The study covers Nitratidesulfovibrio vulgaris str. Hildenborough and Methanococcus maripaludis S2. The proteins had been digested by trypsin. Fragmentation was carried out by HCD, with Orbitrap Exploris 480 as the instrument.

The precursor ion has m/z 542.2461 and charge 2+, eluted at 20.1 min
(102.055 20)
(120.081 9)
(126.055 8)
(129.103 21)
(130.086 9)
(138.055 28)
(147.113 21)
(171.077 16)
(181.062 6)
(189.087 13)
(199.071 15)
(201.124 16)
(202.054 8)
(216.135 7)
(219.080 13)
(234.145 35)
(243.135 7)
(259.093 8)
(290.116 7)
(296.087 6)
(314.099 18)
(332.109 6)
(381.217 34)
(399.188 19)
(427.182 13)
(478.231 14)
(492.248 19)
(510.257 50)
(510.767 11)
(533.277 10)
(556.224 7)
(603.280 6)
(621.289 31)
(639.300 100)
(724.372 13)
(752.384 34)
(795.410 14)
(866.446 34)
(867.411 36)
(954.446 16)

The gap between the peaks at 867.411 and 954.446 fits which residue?
gap=87.035; residue=serine (S); residue mass=87.032

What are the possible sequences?
* ESDLEEFSK (0.99)

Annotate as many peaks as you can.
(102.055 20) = a1
(120.081 9) = imm(F)
(126.055 8) = none
(129.103 21) = y1-18
(130.086 9) = y1-17
(138.055 28) = none
(147.113 21) = y1
(171.077 16) = none
(181.062 6) = none
(189.087 13) = a2
(199.071 15) = b2-18
(201.124 16) = none
(202.054 8) = none
(216.135 7) = y2-18
(219.080 13) = none
(234.145 35) = y2
(243.135 7) = int LE
(259.093 8) = int EE
(290.116 7) = none
(296.087 6) = none
(314.099 18) = b3-18
(332.109 6) = b3
(381.217 34) = y3
(399.188 19) = none
(427.182 13) = b4-18
(478.231 14) = none
(492.248 19) = y4-18
(510.257 50) = y4
(510.767 11) = none
(533.277 10) = none
(556.224 7) = b5-18
(603.280 6) = none
(621.289 31) = y5-18
(639.300 100) = y5
(724.372 13) = none
(752.384 34) = y6
(795.410 14) = none
(866.446 34) = none
(867.411 36) = y7
(954.446 16) = y8

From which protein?
Methyl-coenzyme M reductase subunit gamma (mcrG, Q6LWZ6, Methanococcus maripaludis), residues 130 to 138.

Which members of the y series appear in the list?
y1, y2, y3, y4, y5, y6, y7 and y8.

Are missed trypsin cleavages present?
No site was missed.